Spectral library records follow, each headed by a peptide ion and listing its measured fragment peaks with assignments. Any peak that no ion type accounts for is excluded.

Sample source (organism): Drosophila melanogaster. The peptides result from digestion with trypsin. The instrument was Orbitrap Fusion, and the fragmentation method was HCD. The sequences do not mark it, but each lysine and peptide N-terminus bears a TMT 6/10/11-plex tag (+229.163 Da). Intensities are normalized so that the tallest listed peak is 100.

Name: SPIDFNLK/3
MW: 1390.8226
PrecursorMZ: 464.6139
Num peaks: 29
120.081 68 Imm-F
230.170 32 intact tag
235.107 10 int DF-CO
262.118 5 int FN
263.102 1 int DF
289.207 8 a1
317.201 58 b1
326.170 3 int PID
359.248 2 y1-NH3
376.275 77 y1
386.259 2 a2
414.254 4 b2
471.348 1 y2-H2O
489.359 32 y2
499.343 15 a3
527.338 22 b3
586.375 30 y3-NH3
603.401 17 y3
614.370 4 a4
624.354 2 b4-H2O
642.365 100 b4
733.443 8 y4-NH3
750.469 2 y4
761.438 4 a5
789.433 9 b5
848.470 6 y5-NH3
865.498 1 y5
875.481 3 a6
903.476 8 b6
Probability: 99%

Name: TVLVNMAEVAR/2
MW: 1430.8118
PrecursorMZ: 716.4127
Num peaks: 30
158.092 11 y1-NH3
175.119 67 y1
229.129 17 y2-NH3
230.170 100 intact tag
246.156 10 y2
303.222 27 a1
328.197 8 y3-NH3
331.217 64 b1
345.224 37 y3
402.290 19 a2
412.275 7 b2-H2O
430.285 59 b2
446.169 8 int NMAE
515.374 9 a3
543.369 70 b3
545.303 10 y5
642.438 46 b4
676.343 14 y6
707.407 14 parent-H2O++
728.485 8 a5
756.480 93 b5
773.359 10 y7-NH3
790.386 34 y7
887.521 31 b6
889.454 43 y8
958.557 25 b7
1002.538 56 y9
1087.600 47 b8
1101.606 48 y10
1186.669 8 b9
Probability: 99%

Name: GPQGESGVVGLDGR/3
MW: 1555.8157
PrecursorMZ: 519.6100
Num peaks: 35
157.097 3 int GV
158.092 8 y1-NH3
175.119 8 y1
187.071 8 int GE
215.113 6 y2-NH3
230.170 12 intact tag
232.140 74 y2
244.128 4 int SGV
287.191 17 b1
330.140 8 y3-NH3
347.166 11 y3
356.248 3 a2
384.243 4 b2
460.250 11 y4
484.307 10 a3
500.245 6 y5-NH3
512.302 47 b3
517.271 100 y5
541.328 4 a4
552.296 10 b4-NH3
569.323 43 b4
599.313 3 y6-NH3
616.340 83 y6
670.370 14 a5
698.365 33 b5
715.408 8 y7
757.402 5 a6
772.429 17 y8
785.397 19 b6
814.424 10 a7
824.408 11 b7-H2O
842.419 96 b7
859.461 18 y9
913.492 17 a8
941.487 22 b8
Probability: 99%